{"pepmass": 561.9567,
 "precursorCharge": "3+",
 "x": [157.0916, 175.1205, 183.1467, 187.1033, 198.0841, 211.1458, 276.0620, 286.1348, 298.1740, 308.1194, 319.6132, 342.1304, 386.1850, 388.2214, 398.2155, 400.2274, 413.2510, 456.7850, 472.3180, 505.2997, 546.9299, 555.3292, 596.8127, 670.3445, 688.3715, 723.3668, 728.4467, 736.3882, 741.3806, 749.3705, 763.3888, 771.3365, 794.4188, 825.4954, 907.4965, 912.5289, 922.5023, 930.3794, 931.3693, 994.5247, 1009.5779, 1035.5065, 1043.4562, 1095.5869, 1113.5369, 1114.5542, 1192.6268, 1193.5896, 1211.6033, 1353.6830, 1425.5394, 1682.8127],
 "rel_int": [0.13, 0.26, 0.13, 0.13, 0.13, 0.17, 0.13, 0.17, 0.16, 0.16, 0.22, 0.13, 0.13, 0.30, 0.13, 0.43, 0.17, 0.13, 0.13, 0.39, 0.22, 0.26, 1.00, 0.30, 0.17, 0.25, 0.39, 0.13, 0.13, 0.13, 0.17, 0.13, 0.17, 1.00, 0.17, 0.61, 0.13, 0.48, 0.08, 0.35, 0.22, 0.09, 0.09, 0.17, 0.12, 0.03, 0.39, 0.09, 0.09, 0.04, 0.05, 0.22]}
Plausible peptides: {"ASGYLPTSLAWHPQR": "near certain"}
Modifications: none | Calculated monoisotopic mass: 1682.8529 Da | Precursor mass error: -2.7 ppm | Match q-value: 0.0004 | Stretches of unproven order: A1-S2, G3-L5, W11-H12, P13-Q14
Peak annotations: 596.8127 -> y10++, 400.2274 -> y3, 1192.6268 -> y10, 994.5247 -> y8, 175.1205 -> y1, 723.3668 -> y5, 763.3888 -> y13++, 794.4188 -> y6, 907.4965 -> y7, 1095.5869 -> y9, 198.0841 -> b3-H2O

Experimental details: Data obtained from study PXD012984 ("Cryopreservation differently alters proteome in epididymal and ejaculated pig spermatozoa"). Sample: Sus scrofa domesticus. Recorded for this sample: material: spermatozoa. Protease: trypsin. Measured on TripleTOF 5600.